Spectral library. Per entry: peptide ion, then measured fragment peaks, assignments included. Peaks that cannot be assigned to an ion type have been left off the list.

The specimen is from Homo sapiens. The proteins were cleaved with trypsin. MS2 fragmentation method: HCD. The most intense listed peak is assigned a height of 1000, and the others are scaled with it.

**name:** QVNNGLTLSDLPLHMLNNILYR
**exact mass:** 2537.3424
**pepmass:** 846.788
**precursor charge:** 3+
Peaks
101.0714   97 = a1+
110.0716   271 = Imm-H
136.0759   373 = Imm-Y
183.1122   489 = int LS-H2O
199.1804   361 = int IL-CO
200.1392   794 = a2+
201.1236   96 = int LS
210.1238   82 = b2-H2O+
227.1760   215 = int IL
228.1345   408 = b2+
229.0920   98 = int NN
286.1135   97 = int NNG
338.1832   76 = y2+
342.1800   90 = b3+
451.2652   72 = y3+
496.2125   580 = b5-NH3+
587.3101   226 = y9++
609.3019   93 = b6-NH3+
692.3854   436 = y11++
748.9200   465 = y12++
749.4244   523 = y12++ isotope
792.4302   212 = y6+
806.4265   102 = y13++
840.7842   801 = precursor-H2O+++
849.9510   445 = y14++
850.4582   558 = y14++ isotope
905.5122   264 = y7+
906.4951   526 = y15++
957.0173   764 = y16++
957.5172   1000 = y16++ isotope
1013.5565   299 = y17++
1025.4902   93 = b10-NH3+
1036.5636   393 = y8+
1042.0717   342 = y18++
1099.0914   277 = y19++
1147.5917   230 = y20-NH3++
1156.1204   454 = y20++
1173.6144   113 = y9+
1383.7708   414 = y11+
Conf.: confident, 99%

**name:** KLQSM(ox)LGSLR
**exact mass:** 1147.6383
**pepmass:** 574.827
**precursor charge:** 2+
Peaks
158.0924   14 = y1-NH3+
175.1191   151 = y1+
214.1916   14 = a2+
224.1756   50 = b2-H2O+
225.1594   26 = b2-NH3+
242.1855   97 = b2+
288.2043   15 = y2+
352.2339   73 = b3-H2O+
353.2168   17 = b3-NH3+
370.2445   78 = b3+
375.2360   31 = y3+
432.2570   170 = y4+
439.2657   15 = b4-H2O+
445.2321   79 = y8-H2O++
454.2359   30 = y8++
542.8280   1000 = precursor-CH4SO++
545.3404   84 = y5+
565.8240   59 = precursor-H2O++
566.3173   155 = precursor-NH3++
628.3799   65 = y6-CH4SO+
692.3790   55 = y6+
715.4102   301 = y7-CH4SO+
757.3799   59 = b7-NH3+
779.4107   248 = y7+
843.4709   449 = y8-CH4SO+
861.4471   16 = b8+
890.4413   90 = y8-NH3+
907.4694   360 = y8+
956.5525   301 = y9-CH4SO+
1020.5485   196 = y9+
Conf.: confident, 99%